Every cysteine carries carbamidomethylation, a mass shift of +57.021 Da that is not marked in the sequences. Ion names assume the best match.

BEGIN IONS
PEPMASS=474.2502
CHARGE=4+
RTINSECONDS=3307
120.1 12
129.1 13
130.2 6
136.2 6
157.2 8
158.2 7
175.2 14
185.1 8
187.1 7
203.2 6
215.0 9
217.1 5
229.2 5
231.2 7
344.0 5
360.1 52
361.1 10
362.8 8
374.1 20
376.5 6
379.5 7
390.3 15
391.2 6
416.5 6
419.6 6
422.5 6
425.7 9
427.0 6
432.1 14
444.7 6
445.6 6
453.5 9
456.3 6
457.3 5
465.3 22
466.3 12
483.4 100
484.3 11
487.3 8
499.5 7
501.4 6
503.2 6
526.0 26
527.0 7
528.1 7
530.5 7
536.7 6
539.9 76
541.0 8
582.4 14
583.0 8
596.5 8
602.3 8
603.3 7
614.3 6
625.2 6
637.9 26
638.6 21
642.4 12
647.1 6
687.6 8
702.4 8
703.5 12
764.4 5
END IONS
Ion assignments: 157.2 (y1-H2O) | 175.2 (y1) | 187.1 (b2) | 360.1 (y3) | 361.1 (y3 13C) | 390.3 (b7(2+)) | 425.7 (b8(2+)) | 465.3 (y8(2+)) | 483.4 (b9(2+)) | 539.9 (b10(2+)) | 596.5 (b11(2+)) | 602.3 (y5) | 637.9 (b12-H2O(2+)) | 642.4 (b6) | 647.1 (b12(2+)) | 702.4 (b13-H2O(2+)) | 703.5 (y6)
ID: ADRDAIHADLITELGQR, probability 0.99
Modified residues: none
Elemental formula: C79H132N26O28
Error: +0.7 ppm
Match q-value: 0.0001
Neutral mass: 1892.972 Da
Order not shown by the fragments: A1-D2, R3-I6, E13-L14, G15-Q16

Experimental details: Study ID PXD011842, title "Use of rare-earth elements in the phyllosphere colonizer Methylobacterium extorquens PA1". This sample is of Methylorubrum extorquens PA1 origin. Proteins were subjected to digestion with trypsin. MS2 spectra: HCD, acquired on Orbitrap Fusion. Expect fragment mass errors of up to 0.5 m/z.